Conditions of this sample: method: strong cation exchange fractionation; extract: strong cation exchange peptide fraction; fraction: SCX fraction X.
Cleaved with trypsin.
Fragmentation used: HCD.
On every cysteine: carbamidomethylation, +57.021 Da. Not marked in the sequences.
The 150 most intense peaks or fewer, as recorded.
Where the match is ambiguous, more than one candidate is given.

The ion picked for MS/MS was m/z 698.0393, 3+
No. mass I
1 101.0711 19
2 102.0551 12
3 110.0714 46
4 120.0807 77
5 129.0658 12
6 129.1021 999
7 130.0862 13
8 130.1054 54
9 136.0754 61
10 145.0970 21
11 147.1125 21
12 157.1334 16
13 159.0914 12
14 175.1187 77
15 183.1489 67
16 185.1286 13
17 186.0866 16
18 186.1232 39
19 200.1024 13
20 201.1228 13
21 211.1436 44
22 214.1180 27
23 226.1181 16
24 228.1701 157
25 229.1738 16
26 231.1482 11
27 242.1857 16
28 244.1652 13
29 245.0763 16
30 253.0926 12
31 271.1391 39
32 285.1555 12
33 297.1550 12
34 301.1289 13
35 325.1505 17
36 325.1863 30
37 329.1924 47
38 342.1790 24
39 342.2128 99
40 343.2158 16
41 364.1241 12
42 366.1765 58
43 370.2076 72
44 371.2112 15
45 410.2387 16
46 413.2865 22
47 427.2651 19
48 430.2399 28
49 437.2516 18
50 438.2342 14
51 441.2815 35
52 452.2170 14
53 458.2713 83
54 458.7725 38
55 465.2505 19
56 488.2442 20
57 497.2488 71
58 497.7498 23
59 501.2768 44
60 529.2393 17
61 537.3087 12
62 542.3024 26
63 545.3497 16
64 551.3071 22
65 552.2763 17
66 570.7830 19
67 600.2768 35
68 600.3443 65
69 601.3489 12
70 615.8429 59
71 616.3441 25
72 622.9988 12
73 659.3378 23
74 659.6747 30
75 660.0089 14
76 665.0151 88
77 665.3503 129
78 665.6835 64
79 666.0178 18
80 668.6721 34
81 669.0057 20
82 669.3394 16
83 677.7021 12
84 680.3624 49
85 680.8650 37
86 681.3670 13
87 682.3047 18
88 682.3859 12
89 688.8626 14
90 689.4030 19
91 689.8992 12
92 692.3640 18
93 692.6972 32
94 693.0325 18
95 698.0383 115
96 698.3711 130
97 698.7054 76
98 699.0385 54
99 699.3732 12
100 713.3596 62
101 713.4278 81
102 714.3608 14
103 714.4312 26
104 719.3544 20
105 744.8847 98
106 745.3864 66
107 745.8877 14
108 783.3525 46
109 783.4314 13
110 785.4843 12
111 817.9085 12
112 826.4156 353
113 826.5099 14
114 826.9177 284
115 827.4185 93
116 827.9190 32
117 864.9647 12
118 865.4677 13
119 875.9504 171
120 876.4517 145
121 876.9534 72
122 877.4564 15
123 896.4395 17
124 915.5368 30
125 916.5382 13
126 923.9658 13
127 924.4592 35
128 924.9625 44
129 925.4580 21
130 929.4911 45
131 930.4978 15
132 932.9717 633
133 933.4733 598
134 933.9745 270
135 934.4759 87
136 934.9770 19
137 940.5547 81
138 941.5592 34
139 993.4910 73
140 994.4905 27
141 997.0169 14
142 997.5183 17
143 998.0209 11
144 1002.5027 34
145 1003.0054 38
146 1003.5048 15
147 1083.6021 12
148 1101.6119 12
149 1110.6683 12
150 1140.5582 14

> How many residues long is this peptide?
It has 17 residues.

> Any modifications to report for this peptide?
No.

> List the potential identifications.
VKNVYEESLDQLETLRR
Certainty: near certain, 99%

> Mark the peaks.
101.0711 → imm(Q)
102.0551 → imm(E)
136.0754 → imm(Y)
175.1187 → y1
211.1436 → b2-NH3
228.1701 → b2
229.1738 → b2 13C
325.1863 → b3-NH3
342.2128 → b3
343.2158 → b3 13C
413.2865 → a4
441.2815 → b4
458.2713 → y7++
458.7725 → y7++ 13C
545.3497 → y4
615.8429 → y10++
616.3441 → y10++ 13C
665.0151 → y16+++
665.3503 → y16+++ 13C
665.6835 → y16+++ 13C2
666.0178 → y16+++ 13C3
680.3624 → y11++
680.8650 → y11++ 13C
681.3670 → y11++ 13C2
692.3640 → precursor-NH3+++
692.6972 → precursor-NH3+++ 13C
693.0325 → precursor-NH3+++ 13C2
698.0383 → precursor+++
698.3711 → precursor+++ 13C
698.7054 → precursor+++ 13C2
699.0385 → precursor+++ 13C3
744.8847 → y12++
745.3864 → y12++ 13C
745.8877 → y12++ 13C2
817.9085 → y13-NH3++
826.4156 → y13++
826.9177 → y13++ 13C
827.4185 → y13++ 13C2
827.9190 → y13++ 13C3
875.9504 → y14++
876.4517 → y14++ 13C
876.9534 → y14++ 13C2
877.4564 → y14++ 13C3
915.5368 → y7
916.5382 → y7 13C
923.9658 → y15-H2O++
924.4592 → y15-NH3++
924.9625 → y15-NH3++ 13C
925.4580 → y15-NH3++ 13C2
932.9717 → y15++
933.4733 → y15++ 13C
933.9745 → y15++ 13C2
934.4759 → y15++ 13C3
997.0169 → y16++
997.5183 → y16++ 13C
998.0209 → y16++ 13C2